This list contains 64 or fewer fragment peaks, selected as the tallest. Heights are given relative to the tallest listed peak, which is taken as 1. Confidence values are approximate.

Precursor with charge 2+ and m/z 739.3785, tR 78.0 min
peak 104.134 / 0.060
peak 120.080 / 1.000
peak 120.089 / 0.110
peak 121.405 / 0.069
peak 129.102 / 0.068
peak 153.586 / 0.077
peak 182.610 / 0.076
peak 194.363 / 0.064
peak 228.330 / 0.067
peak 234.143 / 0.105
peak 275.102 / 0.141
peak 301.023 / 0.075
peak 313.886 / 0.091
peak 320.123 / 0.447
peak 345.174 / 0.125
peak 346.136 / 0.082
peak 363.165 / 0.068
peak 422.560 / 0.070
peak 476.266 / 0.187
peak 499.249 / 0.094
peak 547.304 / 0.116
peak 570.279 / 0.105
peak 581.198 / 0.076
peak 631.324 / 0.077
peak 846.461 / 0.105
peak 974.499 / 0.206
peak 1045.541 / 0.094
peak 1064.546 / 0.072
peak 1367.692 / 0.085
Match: DGFLAGAEAVAIESK [99%]
Mods: none | Monoisotopic mass: 1476.7460 Da | Mass error: -2.4 ppm | Explained intensity: 61% | Backbone bonds with an ion: 7 of 14 | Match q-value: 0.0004 | From protein: TIGR00266 family protein (NITMOv2_4561, A0A0K2GJ25) | Residues: 102-116 | Taxon: Nitrospira moscoviensis | Observed mass: 1476.742 Da
Explained peaks:
* 120.080 = F immonium
* 320.123 = b3
* 974.499 = y10
* 476.266 = y4
* 345.174 = y3-18
* 547.304 = y5
* 846.461 = y8
* 234.143 = y2
* 1045.541 = y11
* 129.102 = y1-18

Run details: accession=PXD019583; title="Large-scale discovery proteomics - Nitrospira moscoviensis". Sample from Nitrospira moscoviensis. Sample details: run type: fraction series; strain: M-1; genome: NZ_CP011801.1; material: cells; medium: NOB mineral salts medium with nitrite; setting: membrane bioreactor, steady state; extract: soluble protein fraction, high pH reversed-phase fractionated; fraction: high pH fraction 3. For digestion, trypsin was used. Acquisition instrument: Q Exactive.